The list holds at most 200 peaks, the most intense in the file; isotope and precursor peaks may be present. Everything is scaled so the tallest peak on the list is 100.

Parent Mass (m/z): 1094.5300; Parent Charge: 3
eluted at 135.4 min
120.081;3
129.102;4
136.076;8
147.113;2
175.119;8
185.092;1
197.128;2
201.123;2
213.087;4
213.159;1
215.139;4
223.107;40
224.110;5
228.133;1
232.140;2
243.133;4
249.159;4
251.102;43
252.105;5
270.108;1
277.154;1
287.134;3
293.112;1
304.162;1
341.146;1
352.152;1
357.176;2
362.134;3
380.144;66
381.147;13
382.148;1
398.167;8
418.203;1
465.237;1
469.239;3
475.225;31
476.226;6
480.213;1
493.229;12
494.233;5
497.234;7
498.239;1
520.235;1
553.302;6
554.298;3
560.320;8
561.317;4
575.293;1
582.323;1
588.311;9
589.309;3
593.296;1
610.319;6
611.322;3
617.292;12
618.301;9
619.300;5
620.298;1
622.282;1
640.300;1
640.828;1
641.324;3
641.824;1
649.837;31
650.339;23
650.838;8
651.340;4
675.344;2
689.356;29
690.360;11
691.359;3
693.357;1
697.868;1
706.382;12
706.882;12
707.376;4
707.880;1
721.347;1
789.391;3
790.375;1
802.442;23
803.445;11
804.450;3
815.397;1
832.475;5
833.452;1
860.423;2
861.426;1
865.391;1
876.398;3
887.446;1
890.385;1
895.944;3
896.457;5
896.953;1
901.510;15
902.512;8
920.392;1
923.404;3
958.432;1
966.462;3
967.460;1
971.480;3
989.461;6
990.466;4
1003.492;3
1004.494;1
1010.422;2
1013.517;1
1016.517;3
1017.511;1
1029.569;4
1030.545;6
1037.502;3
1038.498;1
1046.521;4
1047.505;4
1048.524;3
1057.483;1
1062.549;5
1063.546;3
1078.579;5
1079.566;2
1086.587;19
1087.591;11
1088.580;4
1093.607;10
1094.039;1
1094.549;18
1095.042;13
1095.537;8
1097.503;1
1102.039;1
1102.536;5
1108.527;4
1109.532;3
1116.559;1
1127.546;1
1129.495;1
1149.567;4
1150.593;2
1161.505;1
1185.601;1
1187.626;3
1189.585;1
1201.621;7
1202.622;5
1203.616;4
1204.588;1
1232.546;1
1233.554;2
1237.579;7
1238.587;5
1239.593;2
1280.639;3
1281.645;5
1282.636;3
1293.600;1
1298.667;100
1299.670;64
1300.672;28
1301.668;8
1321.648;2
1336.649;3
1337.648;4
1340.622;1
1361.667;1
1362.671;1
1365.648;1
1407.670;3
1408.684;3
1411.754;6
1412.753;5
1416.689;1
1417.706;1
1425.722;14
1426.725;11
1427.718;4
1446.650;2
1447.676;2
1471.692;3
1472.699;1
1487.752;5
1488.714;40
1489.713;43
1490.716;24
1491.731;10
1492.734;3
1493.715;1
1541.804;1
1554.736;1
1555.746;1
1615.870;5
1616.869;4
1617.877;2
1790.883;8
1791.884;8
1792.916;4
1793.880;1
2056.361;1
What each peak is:
mz,ion
1298.667,y12
380.144,int SYE
1299.670,y12 13C
1489.713,b28^2+
251.102,int SY
223.107,int SY-CO
649.837,y12^2+
475.225,y4
689.356,y6
1300.672,y12 13C2
802.442,y7
650.339,y12^2+ 13C
1086.587,y10
901.510,y8
381.147,int SYE 13C
493.229,int SYEL
706.382,y13^2+
706.882,y13^2+ 13C
1087.591,y10 13C
690.360,y6 13C
803.445,y7 13C
588.311,y5
1790.883,y16
175.119,y1
1791.884,y16 13C
398.167,int PDGQ
1301.668,y12 13C3
902.512,y8 13C
136.076,immonium Y
650.838,y12^2+ 13C2
497.234,int PDGQV
1201.621,y11
610.319,int PDGQVI
476.226,y4 13C
1411.754,y13
252.105,int SY 13C
224.110,int SY-CO 13C
494.233,int SYEL 13C
1202.622,y11 13C
1281.645,y12-NH3
1412.753,y13 13C
1029.569,y9
243.133,int LE
213.087,int PD
1203.616,y11 13C2
651.340,y12^2+ 13C3
215.139,int IT
895.944,y16^2+
287.134,y2-NH3
362.134,int SYE-H2O
589.309,y5 13C
641.324,y12-NH3^2+
691.359,y6 13C2
611.322,int PDGQVI 13C
804.450,y7 13C2
201.123,int TV
197.128,int IT-H2O
418.203,y3
270.108,int PDG
228.133,int QV
293.112,int YE
640.828,y12-H2O^2+
1417.706,y27-NH3^2+
304.162,y2
382.148,int SYE 13C2
213.159,int VI
641.824,y12-NH3^2+ 13C
185.092,int PD-CO
697.868,y13-NH3^2+
498.239,int PDGQV 13C
Sequence: (ac)-QEMATVASSSSLEKSYELPDGQVITIGNER - 0.90
Modified residues: acetylation on the N-terminus; Molecular formula: C138H225N37O53S; Calculated monoisotopic mass: 3280.5769 Da; Mass error: -2.7 ppm; Source protein: POTE ankyrin domain family member F (POTEF, A5A3E0); Organism: Homo sapiens; Stretches of unproven order: Q1-K14, S15-E17

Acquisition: The sample under study is from Homo sapiens. Recorded for this sample: run type: fraction series; strain: HEK293; material: cells; dose: 250 µg peptide; fraction: 02. The technique used to fragment the peptides was HCD.